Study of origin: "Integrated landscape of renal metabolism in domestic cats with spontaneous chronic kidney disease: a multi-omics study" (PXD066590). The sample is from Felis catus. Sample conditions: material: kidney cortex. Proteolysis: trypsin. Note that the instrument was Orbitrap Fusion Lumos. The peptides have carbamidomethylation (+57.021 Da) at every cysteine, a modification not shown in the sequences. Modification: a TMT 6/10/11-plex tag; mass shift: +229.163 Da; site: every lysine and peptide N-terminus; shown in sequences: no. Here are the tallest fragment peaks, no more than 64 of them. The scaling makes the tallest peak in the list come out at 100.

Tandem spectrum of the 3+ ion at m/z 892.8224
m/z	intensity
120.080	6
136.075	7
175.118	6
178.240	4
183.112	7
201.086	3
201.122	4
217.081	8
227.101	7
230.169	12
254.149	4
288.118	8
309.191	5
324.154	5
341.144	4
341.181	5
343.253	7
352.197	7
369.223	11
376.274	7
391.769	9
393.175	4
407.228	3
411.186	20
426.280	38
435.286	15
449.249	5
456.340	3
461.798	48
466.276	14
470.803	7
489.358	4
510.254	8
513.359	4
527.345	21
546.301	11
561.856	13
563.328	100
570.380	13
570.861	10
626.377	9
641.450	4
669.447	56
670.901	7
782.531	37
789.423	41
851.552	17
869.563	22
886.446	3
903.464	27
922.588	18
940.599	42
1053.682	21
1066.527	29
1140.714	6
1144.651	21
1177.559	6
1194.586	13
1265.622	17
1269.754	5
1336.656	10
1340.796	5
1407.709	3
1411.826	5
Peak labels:
m/z 175.118: y1+
m/z 369.223: y3+
m/z 466.276: y4+
m/z 563.328: y5+
m/z 789.423: y7+
m/z 903.464: y8+
m/z 1066.527: y9+
m/z 1194.586: y10+
m/z 1265.622: y11+
m/z 1336.656: y12+
m/z 343.253: b1+
m/z 456.340: b2+
m/z 513.359: b3+
m/z 570.380: b4+
m/z 669.447: b5+
m/z 782.531: b6+
m/z 869.563: b7+
m/z 940.599: b8+
m/z 1053.682: b9+
m/z 1140.714: b10+
m/z 1269.754: b11+
m/z 1340.796: b12+
m/z 1411.826: b13+
m/z 352.197: y3-NH3+
m/z 449.249: y4-NH3+
m/z 546.301: y5-NH3+
m/z 886.446: y8-NH3+
m/z 1177.559: y10-NH3+
m/z 851.552: b7-H2O+
m/z 922.588: b8-H2O+
m/z 641.450: a5+
m/z 183.112: IS-H2O internal
m/z 201.086: EA internal
m/z 201.122: IS internal
m/z 217.081: SE internal
m/z 227.101: PE internal
m/z 288.118: SEA internal
m/z 324.154: PEP internal
m/z 341.144: NPE internal
m/z 136.075: immonium Y
m/z 230.169: intact tag
Putative peptide: ILGGVISAISEAAAQYNPEPPPPR
Confidence: 99%
Not ruled out: none
Mods: only the fixed ones
Cleavages seen: 21 of 23
Protein: EF-hand domain-containing protein (PCYOX1, A0ABI7ZTT2)
Protein's organism: Felis catus
Order not fixed by the main ion series: P18-E19